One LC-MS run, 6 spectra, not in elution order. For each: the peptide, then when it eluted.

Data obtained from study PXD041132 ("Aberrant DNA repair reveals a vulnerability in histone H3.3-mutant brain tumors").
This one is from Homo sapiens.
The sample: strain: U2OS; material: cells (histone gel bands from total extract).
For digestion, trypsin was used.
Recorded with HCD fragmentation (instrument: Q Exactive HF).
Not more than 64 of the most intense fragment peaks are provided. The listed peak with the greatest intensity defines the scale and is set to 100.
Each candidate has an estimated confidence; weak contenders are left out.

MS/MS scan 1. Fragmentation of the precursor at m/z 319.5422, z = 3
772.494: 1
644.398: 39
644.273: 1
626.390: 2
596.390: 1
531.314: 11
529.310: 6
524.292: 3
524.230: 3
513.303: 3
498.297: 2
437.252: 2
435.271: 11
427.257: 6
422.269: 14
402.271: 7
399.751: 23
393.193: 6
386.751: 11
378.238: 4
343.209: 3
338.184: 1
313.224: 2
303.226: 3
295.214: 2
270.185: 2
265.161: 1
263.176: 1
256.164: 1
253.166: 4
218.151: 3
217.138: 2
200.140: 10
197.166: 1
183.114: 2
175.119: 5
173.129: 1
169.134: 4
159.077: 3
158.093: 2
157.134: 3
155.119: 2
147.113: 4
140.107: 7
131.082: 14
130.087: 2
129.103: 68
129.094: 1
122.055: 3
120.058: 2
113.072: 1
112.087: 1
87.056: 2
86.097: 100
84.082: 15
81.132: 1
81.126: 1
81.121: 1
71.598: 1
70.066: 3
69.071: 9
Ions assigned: 147.113: y1 +K, 218.151: y2 +A, 402.271: y3 +K[+56.0262], 531.314: y4 +E, 644.398: y5 +L, 772.494: y6 +K, 386.751: y6(2+), 422.269: y7(2+) +A, 313.224: b3 +IAK, 129.103: y1-18, 130.087: y1-17, 200.140: y2-18, 513.303: y4-18, 626.390: y5-18, 378.238: y6-17(2+), 295.214: b3-18, 157.134: a2, 256.164: internal-K[+56.0262]A, 427.257: internal-LEK[+56.0262], 84.082: Imm-K-17, 86.097: Imm-L/I
Match: IAKLEK[+56.0262]AK - 0.90
Retention time: 34.9 min

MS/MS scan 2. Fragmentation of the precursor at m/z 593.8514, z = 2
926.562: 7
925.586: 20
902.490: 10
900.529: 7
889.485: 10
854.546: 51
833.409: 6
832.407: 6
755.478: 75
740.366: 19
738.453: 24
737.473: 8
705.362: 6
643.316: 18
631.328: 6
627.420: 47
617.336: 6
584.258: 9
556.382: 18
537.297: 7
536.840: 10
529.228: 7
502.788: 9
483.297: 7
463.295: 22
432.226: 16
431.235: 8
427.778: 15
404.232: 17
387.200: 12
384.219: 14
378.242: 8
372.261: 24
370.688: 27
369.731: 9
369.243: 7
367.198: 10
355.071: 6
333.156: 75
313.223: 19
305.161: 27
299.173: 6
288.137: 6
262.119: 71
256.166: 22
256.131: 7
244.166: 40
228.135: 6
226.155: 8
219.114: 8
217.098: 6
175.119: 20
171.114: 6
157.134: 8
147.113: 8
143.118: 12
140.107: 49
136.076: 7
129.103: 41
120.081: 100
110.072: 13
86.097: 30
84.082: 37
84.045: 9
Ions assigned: 147.113: y1 +K, 244.166: y2 +P, 372.261: y3 +K, 556.382: y4 +K[+56.0262], 627.420: y5 +A, 755.478: y6 +Q, 378.242: y6(2+), 854.546: y7 +V, 427.778: y7(2+), 925.586: y8 +A, 463.295: y8(2+), 262.119: b3 +GGF, 333.156: b4 +A, 432.226: b5 +V, 129.103: y1-18, 226.155: y2-18, 738.453: y6-17, 369.731: y6-17(2+), 305.161: a4, 404.232: a5, 143.118: internal-AV-28, 171.114: internal-AV, 219.114: internal-FA, 228.135: internal-VQ, 256.166: internal-AK[+56.0262], 299.173: internal-AVQ, 313.223: internal-K[+56.0262]K, 483.297: internal-VQAK[+56.0262], 84.045: Imm-Q-17, 84.082: Imm-K-17, 120.081: Imm-F
Match: GGFAVQAK[+56.0262]KPK - 0.90
Retention time: 38.9 min

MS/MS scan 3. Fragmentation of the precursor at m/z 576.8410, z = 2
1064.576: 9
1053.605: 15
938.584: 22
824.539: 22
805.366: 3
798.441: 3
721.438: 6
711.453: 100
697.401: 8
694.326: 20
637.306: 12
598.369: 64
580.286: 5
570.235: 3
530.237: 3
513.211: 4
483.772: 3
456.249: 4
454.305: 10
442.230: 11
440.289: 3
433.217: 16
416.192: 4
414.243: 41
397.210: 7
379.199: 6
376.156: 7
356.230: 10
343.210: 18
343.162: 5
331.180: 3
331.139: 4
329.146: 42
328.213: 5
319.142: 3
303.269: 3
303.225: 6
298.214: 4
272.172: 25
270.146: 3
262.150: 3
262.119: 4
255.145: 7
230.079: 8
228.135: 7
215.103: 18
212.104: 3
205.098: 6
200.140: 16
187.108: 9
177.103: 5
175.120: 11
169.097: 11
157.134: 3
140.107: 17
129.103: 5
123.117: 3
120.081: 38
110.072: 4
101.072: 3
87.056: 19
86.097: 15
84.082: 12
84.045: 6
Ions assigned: 175.120: y1 +R, 272.172: y2 +P, 343.210: y3 +A, 414.243: y4 +A, 598.369: y5 +K[+56.0262], 711.453: y6 +I, 356.230: y6(2+), 824.539: y7 +I, 938.584: y8 +N, 1053.605: y9 +D, 215.103: b2 +VD, 329.146: b3 +N, 442.230: b4 +I, 255.145: y2-17, 187.108: a2, 169.097: internal-AP, 200.140: internal-NI-28, 228.135: internal-NI, 230.079: internal-DN, 298.214: internal-IK[+56.0262], 343.162: internal-DNI, 440.289: internal-IK[+56.0262]AA, 456.249: internal-DNII, 86.097: Imm-L/I, 87.056: Imm-N
Match: VDNIIK[+56.0262]AAPR - 0.90
Retention time: 46.1 min

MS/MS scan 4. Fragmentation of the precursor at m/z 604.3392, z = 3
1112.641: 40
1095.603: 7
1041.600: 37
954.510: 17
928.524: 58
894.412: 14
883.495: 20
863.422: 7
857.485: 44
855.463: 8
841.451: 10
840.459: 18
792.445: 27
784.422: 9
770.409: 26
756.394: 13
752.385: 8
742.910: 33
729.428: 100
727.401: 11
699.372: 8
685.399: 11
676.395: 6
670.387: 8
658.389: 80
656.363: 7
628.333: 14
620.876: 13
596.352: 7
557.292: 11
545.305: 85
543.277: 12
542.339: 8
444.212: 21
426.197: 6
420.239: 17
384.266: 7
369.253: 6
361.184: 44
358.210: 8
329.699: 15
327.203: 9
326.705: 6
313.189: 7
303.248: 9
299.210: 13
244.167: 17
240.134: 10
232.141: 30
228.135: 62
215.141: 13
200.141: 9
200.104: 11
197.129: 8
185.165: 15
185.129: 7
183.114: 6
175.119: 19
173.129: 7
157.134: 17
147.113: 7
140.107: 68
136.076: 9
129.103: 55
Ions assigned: 175.119: y1 +R, 232.141: y2 +G, 361.184: y3 +E, 545.305: y4 +K[+56.0262], 658.389: y5 +L, 329.699: y5(2+), 729.428: y6 +A, 857.485: y7 +Q, 928.524: y8 +A, 1041.600: y9 +L, 1112.641: y10 +A, 620.876: y11(2+) +K, 685.399: y12(2+) +E, 742.910: y13(2+) +D, 792.445: y14(2+) +V, 228.135: b3 +GGL, 327.203: b4 +V, 699.372: b7 +DEK, 770.409: b8 +A, 883.495: b9 +L, 840.459: y7-17, 420.239: y7-18(2+), 676.395: y12-18(2+), 200.141: a3, 299.210: a4, 157.134: internal-AL-28, 185.129: internal-AL, 200.104: internal-AQ, 313.189: internal-LAQ, 369.253: internal-ALK[+56.0262], 444.212: internal-DEKA
Match: GGLVDEKALAQALK[+56.0262]EGR - 0.90
Retention time: 58.9 min

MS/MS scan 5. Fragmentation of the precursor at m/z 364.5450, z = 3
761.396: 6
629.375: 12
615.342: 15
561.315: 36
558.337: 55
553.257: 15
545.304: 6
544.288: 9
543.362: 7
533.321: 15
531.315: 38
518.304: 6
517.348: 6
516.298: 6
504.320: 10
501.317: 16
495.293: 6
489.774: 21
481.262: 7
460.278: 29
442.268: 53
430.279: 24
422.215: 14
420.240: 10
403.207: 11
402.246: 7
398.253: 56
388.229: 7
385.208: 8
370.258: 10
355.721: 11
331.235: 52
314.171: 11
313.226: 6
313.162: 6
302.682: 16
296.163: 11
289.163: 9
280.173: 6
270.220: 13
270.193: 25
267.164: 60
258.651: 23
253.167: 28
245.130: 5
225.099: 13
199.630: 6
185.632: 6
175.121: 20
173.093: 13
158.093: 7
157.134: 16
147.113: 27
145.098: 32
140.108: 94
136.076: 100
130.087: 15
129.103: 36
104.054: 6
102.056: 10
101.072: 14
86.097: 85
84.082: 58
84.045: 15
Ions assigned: 147.113: y1 +K, 331.235: y2 +K[+56.0262], 460.278: y3 +E, 531.315: y4 +A, 489.774: y7(2+) +RQY, 270.193: b2 +LR, 398.253: b3 +Q, 199.630: b3(2+), 561.315: b4 +Y, 761.396: b6 +AE, 129.103: y1-18, 130.087: y1-17, 313.226: y2-18, 442.268: y3-18, 403.207: y6-17(2+), 481.262: y7-17(2+), 253.167: b2-17, 544.288: b4-17, 370.258: a3, 533.321: a4, 296.163: internal-EK[+56.0262]-18, 314.171: internal-EK[+56.0262], 385.208: internal-AEK[+56.0262], 84.045: Imm-E-18, 84.082: Imm-K-17, 86.097: Imm-L/I, 101.072: Imm-Q, 102.056: Imm-E, 136.076: Imm-Y
Match: LRQYAEK[+56.0262]K - 0.90
Retention time: 32.5 min

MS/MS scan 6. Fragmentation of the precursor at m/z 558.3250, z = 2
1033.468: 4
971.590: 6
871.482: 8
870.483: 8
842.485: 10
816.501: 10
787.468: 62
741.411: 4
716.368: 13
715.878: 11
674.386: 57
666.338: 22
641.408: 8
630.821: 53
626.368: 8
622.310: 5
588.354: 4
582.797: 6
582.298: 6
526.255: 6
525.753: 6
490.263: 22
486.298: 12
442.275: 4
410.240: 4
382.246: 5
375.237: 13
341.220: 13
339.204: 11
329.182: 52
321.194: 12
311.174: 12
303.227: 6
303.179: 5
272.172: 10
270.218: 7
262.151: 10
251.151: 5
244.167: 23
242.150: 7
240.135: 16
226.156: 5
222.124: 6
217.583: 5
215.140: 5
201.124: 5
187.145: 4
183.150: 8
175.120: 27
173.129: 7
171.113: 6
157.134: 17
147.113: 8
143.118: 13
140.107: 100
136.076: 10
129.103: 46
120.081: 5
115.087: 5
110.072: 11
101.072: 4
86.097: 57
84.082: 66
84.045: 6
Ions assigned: 175.120: y1 +R, 262.151: y2 +S, 375.237: y3 +L, 490.263: y4 +D, 674.386: y5 +K[+56.0262], 787.468: y6 +L, 971.590: y7 +K[+56.0262], 486.298: y7(2+), 329.182: b3 +SGK[+56.0262], 741.411: b6 +LK[+56.0262]D, 311.174: b3-18, 86.097: Imm-L/I
Match: SGK[+56.0262]LK[+56.0262]DLSR - 0.90
Retention time: 47.1 min